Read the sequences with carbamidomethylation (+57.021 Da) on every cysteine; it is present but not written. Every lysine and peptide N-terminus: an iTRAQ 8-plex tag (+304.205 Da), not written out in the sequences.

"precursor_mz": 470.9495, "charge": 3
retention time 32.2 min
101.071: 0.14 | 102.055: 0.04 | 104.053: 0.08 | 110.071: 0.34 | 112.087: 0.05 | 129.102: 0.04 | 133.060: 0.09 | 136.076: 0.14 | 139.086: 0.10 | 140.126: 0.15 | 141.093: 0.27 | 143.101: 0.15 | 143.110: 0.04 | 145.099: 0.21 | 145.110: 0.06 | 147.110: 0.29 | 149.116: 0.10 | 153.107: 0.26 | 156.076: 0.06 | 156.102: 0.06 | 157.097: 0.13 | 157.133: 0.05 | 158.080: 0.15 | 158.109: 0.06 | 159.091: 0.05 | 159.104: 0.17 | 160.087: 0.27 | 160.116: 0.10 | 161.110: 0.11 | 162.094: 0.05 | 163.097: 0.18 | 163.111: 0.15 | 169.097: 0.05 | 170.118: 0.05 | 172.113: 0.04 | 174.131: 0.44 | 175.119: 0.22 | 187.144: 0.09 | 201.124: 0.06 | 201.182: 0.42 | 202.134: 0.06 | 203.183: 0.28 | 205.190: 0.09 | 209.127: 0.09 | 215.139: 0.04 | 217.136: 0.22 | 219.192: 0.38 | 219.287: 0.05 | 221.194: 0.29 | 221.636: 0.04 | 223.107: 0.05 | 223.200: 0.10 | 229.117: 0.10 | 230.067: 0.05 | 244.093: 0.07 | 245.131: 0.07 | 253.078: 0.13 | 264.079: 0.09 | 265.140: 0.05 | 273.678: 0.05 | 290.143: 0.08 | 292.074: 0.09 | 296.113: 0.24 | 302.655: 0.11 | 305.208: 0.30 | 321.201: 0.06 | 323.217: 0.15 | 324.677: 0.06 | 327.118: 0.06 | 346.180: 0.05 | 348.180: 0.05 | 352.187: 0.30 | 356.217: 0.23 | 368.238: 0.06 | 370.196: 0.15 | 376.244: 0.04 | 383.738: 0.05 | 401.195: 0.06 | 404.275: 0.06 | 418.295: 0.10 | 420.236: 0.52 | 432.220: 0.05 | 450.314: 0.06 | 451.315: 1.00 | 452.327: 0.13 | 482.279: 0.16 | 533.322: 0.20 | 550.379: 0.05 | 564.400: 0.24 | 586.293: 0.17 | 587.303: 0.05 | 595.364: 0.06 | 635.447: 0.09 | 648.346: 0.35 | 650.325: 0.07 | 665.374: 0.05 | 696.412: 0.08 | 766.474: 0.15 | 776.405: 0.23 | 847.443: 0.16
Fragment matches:
m/z 451.315: y1 +K
m/z 564.400: y2 +L
m/z 420.236: b1 +D
m/z 533.322: b2 +L
m/z 648.346: b3 +D
m/z 776.405: b4 +Q
m/z 847.443: b5 +A
m/z 101.071: Q immonium
Best match: DLDQALK
Estimated confidence: 95%
Other candidates: nothing close
Modifications: only the fixed ones; Molecular formula: C48[13C]14H107N15[15N]2O19; Intensity explained: 20%; Bonds covered: 6 of 6; Measured neutral mass: 1409.827 Da; Stretches of unproven order: none

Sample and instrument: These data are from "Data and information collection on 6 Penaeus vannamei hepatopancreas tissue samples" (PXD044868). The analysed material came from Penaeus vannamei. Recorded for this sample: material: hepatopancreas; treatment: white spot syndrome virus infection; time: 12 h post infection. Cleavage enzyme: trypsin. Recorded on Q Exactive HF.